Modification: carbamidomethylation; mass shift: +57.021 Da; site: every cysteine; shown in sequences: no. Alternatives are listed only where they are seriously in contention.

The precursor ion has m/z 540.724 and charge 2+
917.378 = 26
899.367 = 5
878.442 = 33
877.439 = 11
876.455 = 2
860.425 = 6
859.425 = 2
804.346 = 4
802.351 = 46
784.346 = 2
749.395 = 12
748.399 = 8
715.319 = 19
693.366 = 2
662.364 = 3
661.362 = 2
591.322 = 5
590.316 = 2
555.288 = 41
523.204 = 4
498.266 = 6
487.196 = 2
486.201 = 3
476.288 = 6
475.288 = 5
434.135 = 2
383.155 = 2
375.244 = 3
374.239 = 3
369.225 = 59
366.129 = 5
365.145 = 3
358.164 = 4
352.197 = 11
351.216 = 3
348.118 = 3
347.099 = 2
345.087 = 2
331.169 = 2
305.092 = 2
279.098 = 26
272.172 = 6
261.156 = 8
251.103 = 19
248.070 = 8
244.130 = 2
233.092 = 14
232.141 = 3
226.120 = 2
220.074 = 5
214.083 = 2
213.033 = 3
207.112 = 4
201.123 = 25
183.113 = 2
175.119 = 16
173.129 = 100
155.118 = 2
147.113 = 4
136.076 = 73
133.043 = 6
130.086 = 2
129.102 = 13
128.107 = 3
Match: YDSCGEPPR [0.99]
Modifications: only the fixed ones
Bonds covered: 8 of 8
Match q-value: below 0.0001
Residues whose order the peaks leave open: none
Peak assignments: 175.12: y1; 272.17: y2; 369.23: y3; 498.27: y4; 555.29: y5; 715.32: y6; 358.16: y6^2; 802.35: y7; 917.38: y8; 279.10: b2; 366.13: b3; 351.22: y3-18; 352.20: y3-17; 784.35: y7-18; 899.37: y8-18; 348.12: b3-18; 251.10: a2; 220.07: int. SC-28; 248.07: int. SC; 305.09: int. SCG; 347.10: int. CGE; 434.14: int. SCGE; 133.04: Imm-C(cam); 136.08: Imm-Y

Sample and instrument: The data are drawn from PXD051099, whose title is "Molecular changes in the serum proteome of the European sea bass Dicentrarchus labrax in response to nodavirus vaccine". Sample from Dicentrarchus labrax. The study characterises the serum proteome of European sea bass by shotgun proteomics and compares serum from fish vaccinated against red-spotted grouper nervous necrosis nodavirus (RGNNV) with serum from unvaccinated fish. Sample details: material: blood serum. The protein sample was treated with trypsin for digestion. Data were collected on Orbitrap Exploris 480.